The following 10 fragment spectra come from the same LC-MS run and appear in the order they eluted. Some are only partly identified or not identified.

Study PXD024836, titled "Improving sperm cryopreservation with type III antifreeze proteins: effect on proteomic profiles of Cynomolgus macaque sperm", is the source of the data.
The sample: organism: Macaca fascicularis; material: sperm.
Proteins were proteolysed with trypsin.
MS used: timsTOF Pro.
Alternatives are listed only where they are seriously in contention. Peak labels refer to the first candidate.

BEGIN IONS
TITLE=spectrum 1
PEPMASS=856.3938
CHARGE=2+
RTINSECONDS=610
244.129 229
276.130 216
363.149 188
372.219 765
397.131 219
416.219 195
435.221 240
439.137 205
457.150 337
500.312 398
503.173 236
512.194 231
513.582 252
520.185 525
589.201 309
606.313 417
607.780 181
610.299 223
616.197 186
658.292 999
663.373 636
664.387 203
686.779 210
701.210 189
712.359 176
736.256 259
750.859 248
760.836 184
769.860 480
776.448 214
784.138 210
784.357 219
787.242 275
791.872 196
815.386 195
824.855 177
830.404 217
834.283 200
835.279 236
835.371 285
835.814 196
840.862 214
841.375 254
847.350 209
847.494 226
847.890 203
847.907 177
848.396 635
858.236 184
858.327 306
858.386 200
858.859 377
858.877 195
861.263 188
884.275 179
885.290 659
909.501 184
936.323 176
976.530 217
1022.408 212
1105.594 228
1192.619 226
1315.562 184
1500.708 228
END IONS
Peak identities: 372.219 -> y4, 500.312 -> y5, 520.185 -> b5, 589.201 -> b6-H2O, 663.373 -> y6, 736.256 -> b7, 760.836 -> y14-NH3++, 776.448 -> y7, 847.494 -> y8, 847.890 -> precursor-NH3++, 936.323 -> b9, 976.530 -> y9, 1105.594 -> y10, 1192.619 -> y11
Ranked matches:
1. SSDTESEEALYKPGAK - 90%

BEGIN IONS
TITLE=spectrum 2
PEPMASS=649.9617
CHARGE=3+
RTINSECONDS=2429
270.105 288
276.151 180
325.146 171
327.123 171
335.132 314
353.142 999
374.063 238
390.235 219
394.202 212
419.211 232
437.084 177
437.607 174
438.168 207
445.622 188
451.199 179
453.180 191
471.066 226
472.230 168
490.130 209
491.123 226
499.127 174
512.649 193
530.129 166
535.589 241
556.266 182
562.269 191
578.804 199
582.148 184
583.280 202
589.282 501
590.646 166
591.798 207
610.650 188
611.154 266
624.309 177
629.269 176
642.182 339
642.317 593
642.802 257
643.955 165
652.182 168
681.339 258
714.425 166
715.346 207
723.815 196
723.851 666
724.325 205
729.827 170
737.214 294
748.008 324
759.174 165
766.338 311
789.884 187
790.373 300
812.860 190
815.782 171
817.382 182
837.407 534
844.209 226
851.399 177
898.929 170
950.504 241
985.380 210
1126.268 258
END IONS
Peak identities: 270.105 -> b3, 276.151 -> y2, 353.142 -> b4-H2O, 419.211 -> y7++, 583.280 -> y10-NH3++, 591.798 -> y10++, 642.317 -> y11++, 643.955 -> precursor-H2O+++, 715.346 -> y12-NH3++, 723.851 -> y12++, 837.407 -> y7, 950.504 -> y8
Ranked matches:
1. (-17.03)-QASTMYTTMLSHSHLEK - 90%

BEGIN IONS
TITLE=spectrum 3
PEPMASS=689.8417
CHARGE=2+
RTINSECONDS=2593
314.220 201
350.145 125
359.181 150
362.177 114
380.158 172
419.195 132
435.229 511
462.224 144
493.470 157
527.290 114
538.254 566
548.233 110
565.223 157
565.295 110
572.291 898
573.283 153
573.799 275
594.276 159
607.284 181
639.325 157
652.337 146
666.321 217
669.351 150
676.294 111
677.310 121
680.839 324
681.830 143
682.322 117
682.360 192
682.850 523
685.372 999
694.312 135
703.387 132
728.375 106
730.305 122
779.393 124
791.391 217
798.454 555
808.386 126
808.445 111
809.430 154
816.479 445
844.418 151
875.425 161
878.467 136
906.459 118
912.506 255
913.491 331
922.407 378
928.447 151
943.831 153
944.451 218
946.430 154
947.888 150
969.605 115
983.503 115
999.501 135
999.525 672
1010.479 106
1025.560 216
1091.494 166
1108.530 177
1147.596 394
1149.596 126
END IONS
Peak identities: 380.158 -> b3, 435.229 -> y3, 527.290 -> int(LIHY), 565.295 -> y9-NH3++, 572.291 -> y4, 573.799 -> y9++, 594.276 -> b10-NH3++, 639.325 -> y10++, 666.321 -> a6, 676.294 -> b6-H2O, 680.839 -> precursor-H2O++, 685.372 -> y5, 694.312 -> b6, 798.454 -> y6, 912.506 -> y7, 944.451 -> b8, 999.525 -> y8
Ranked matches:
1. TMFSNLIHYPR - 99%

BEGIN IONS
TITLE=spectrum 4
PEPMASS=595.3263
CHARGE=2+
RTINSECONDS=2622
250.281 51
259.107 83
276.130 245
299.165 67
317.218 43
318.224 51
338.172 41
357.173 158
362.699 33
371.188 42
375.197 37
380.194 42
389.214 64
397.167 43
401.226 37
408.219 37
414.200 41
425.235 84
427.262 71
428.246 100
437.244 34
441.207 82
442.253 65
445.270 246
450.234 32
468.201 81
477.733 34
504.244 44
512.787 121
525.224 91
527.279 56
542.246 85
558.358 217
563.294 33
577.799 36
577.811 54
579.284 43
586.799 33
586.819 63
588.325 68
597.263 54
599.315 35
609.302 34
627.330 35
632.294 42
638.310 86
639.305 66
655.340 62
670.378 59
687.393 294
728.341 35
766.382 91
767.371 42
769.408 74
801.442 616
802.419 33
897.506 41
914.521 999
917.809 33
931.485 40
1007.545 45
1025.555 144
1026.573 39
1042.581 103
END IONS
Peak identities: 259.107 -> b2-NH3, 276.130 -> b2, 317.218 -> y3, 357.173 -> int(LNE), 371.188 -> int(ELQ), 389.214 -> b3, 401.226 -> y7++, 427.262 -> y4-H2O, 428.246 -> y4-NH3, 445.270 -> y4, 512.787 -> y9-H2O++, 558.358 -> y5, 586.819 -> precursor-NH3++, 632.294 -> b5, 670.378 -> y6-NH3, 687.393 -> y6, 728.341 -> b6-NH3, 801.442 -> y7, 897.506 -> y8-NH3, 914.521 -> y8, 1025.555 -> b9-H2O, 1042.581 -> y9
Ranked matches:
1. FQLNELQGLK - 99%

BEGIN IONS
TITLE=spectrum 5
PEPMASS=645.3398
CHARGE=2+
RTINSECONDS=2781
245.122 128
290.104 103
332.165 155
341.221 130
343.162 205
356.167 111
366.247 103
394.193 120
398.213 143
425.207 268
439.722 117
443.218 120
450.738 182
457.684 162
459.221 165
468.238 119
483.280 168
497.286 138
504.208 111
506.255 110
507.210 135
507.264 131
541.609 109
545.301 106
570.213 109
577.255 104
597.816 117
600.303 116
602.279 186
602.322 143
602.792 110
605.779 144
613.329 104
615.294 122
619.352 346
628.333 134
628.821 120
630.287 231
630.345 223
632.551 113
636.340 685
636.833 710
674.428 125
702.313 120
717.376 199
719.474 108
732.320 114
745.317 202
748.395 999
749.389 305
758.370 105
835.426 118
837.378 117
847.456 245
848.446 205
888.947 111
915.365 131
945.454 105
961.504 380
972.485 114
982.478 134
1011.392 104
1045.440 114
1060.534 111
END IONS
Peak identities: 425.207 -> b4-H2O, 443.218 -> b4, 602.322 -> y5-NH3, 619.352 -> y5, 636.340 -> precursor-H2O++, 636.833 -> precursor-NH3++, 748.395 -> y6, 847.456 -> y7, 961.504 -> y8
Ranked matches:
1. QSLNVELSFPR - 90%

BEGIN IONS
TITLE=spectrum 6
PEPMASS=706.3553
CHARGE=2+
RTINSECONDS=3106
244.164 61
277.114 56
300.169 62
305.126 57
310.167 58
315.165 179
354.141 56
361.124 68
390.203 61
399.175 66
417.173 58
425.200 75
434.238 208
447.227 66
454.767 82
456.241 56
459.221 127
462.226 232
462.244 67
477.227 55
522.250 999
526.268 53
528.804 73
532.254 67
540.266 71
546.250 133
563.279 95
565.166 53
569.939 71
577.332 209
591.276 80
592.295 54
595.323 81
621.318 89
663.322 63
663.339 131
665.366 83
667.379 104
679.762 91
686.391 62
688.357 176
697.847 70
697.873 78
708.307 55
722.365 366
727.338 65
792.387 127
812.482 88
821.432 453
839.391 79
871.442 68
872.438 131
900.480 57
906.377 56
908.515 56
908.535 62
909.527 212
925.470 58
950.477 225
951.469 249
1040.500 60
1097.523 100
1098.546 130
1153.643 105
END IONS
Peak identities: 315.165 -> b4, 425.200 -> y3, 434.238 -> a5, 462.226 -> b5, 477.227 -> int(FEVT), 522.250 -> y4, 540.266 -> y9-H2O++, 563.279 -> a6, 591.276 -> b6, 621.318 -> y5, 697.847 -> precursor-NH3++, 722.365 -> y6, 821.432 -> y7, 872.438 -> b9-H2O, 950.477 -> y8
Ranked matches:
1. SGGLFEVTVPDYK - 99%

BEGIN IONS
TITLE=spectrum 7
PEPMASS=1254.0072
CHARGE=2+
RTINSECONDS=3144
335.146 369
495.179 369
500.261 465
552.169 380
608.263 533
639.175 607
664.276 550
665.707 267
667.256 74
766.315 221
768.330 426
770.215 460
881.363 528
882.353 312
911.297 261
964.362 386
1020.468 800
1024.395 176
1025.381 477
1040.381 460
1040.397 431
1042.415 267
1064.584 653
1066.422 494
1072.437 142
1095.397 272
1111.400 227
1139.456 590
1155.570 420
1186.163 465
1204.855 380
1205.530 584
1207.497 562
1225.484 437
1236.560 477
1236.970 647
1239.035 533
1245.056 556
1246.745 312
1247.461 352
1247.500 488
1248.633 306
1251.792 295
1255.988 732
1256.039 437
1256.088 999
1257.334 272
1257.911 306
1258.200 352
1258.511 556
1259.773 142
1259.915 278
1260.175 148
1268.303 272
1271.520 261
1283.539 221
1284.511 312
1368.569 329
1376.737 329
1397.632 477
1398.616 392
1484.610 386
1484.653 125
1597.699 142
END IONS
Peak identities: 335.146 -> y2, 495.179 -> y3, 608.263 -> y4, 766.315 -> y6, 911.297 -> b7, 1020.468 -> y18-H2O++, 1024.395 -> b8, 1040.397 -> y8, 1111.400 -> b9, 1139.456 -> y9, 1283.539 -> y11, 1368.569 -> b12
Ranked matches:
1. C(+57.02)C(+57.02)ETSC(+57.02)ILSLGSVC(+57.02)NTGLC(+57.02)C(+57.02)R - 90%

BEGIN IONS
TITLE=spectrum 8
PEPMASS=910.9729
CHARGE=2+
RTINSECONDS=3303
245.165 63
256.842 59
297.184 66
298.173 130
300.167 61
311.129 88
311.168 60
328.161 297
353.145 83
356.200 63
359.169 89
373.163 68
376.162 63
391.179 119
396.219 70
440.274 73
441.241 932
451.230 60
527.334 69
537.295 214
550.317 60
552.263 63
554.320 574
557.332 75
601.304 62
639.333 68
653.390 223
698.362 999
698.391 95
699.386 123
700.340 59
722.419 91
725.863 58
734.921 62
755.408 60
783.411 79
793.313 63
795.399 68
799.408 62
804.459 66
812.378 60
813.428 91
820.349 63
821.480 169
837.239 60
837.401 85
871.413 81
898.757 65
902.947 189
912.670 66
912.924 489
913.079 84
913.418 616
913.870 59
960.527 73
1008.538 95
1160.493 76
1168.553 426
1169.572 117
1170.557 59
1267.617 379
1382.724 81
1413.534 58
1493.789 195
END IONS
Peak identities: 300.167 -> a3, 311.129 -> b3-NH3, 311.168 -> int(VPN), 328.161 -> b3, 359.169 -> int(VC(+57.02)V), 373.163 -> y3-H2O, 391.179 -> y3, 441.241 -> b4, 537.295 -> b5-NH3, 552.263 -> int(PPIDE), 554.320 -> b5, 601.304 -> y5, 653.390 -> b6, 698.362 -> y6, 795.399 -> b7-H2O, 813.428 -> b7, 1008.538 -> y9, 1168.553 -> y10, 1267.617 -> y11, 1493.789 -> y13
Ranked matches:
1. NNVLIVC(+57.02)VPNPPIDEK - 75%
2. NNVLIVC(+57.02)VPNPPLDEK - 10%
These differ only by I and L, which have the same mass.

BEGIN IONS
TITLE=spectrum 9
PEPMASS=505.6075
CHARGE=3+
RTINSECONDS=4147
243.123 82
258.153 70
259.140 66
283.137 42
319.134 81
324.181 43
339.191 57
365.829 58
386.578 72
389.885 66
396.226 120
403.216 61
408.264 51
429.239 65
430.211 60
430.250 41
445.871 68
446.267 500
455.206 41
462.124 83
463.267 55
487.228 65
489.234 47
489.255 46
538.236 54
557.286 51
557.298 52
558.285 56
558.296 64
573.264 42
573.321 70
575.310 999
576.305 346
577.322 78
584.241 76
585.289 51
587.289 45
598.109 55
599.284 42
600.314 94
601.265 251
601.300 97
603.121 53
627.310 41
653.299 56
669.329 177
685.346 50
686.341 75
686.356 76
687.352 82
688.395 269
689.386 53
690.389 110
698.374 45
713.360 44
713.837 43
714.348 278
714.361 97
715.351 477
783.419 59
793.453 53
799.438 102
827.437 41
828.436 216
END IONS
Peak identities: 258.153 -> y2-H2O, 259.140 -> y2-NH3, 283.137 -> int(PQG), 396.226 -> b4, 429.239 -> y4-NH3, 446.267 -> y4, 487.228 -> int(PQGFG), 557.298 -> y5-H2O, 558.285 -> y5-NH3, 575.310 -> y5, 600.314 -> b6, 686.356 -> a7, 688.395 -> y6, 714.361 -> b7, 799.438 -> a8, 827.437 -> b8
Ranked matches:
1. IPQGFGNLLEGLTR - 90%

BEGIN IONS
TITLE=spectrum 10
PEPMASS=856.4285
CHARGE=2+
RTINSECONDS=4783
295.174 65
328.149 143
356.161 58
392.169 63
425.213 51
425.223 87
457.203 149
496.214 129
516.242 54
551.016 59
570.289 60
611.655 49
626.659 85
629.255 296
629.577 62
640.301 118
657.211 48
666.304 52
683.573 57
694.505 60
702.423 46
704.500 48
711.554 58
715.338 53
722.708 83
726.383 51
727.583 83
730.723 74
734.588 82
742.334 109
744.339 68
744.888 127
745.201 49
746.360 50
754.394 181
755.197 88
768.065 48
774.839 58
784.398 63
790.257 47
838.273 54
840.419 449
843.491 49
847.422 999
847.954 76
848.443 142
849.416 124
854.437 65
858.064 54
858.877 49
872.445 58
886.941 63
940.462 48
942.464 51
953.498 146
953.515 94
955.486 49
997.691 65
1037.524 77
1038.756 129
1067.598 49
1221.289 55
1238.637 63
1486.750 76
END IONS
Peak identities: 356.161 -> b3-NH3, 425.223 -> y3, 457.203 -> b4-NH3, 629.255 -> b6-NH3, 640.301 -> y5, 742.334 -> b7-NH3, 840.419 -> y7, 847.422 -> precursor-H2O++, 854.437 -> b8-H2O, 872.445 -> b8, 942.464 -> b9-NH3, 953.515 -> y8, 1238.637 -> y11, 1486.750 -> y13
Ranked matches:
1. QPFTGDLLSLSQMFK - 90%